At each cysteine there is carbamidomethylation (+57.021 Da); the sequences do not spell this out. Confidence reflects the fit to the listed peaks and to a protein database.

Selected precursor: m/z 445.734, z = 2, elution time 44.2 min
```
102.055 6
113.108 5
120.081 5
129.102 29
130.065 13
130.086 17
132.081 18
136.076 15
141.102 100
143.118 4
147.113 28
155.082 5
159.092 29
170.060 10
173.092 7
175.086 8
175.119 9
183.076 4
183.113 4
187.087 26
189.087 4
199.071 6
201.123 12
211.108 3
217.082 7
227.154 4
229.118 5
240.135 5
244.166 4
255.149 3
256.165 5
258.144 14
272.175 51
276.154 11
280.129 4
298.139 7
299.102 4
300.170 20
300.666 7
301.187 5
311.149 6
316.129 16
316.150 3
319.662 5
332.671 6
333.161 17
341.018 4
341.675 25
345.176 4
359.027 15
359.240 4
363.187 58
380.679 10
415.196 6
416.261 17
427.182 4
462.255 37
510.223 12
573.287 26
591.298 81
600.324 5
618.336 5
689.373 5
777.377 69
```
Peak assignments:
147.113  y1
276.154  y2
363.187  y3
462.255  y4
591.298  y5
777.377  y6
300.170  b2
129.102  y1-H2O
130.086  y1-NH3
258.144  y2-H2O
345.176  y3-H2O
573.287  y5-H2O
380.679  y6-NH3++
272.175  a2
189.087  SE-CO internal
199.071  SE-H2O internal
201.123  EV-CO internal
211.108  EV-H2O internal
217.082  SE internal
229.118  EV internal
298.139  EVS-H2O internal
316.129  WE internal
316.150  EVS internal
415.196  WEV internal
102.055  Imm-E
159.092  Imm-W
Assignment: LWEVSEK
Match probability: 99%
Formula: C41H63N9O13
Monoisotopic mass: 889.4545 Da
Explained intensity: 58%
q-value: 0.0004
Observed mass: 889.453 Da

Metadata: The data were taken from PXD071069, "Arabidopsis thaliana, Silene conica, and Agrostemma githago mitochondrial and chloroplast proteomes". Percoll-gradient chloroplasts from rosette leaves; lysis with PreOmics iST buffer, S-trap trypsin digestion; nanoLC (EASY-nLC 1200, Aurora 25 cm C18, 160 min gradient) on Q Exactive HF, positive ESI, data-dependent top-12 MS/MS; label-free quantification. Enzymatic digestion was performed using trypsin. Instrument used: Q Exactive HF. Fragmentation used: HCD.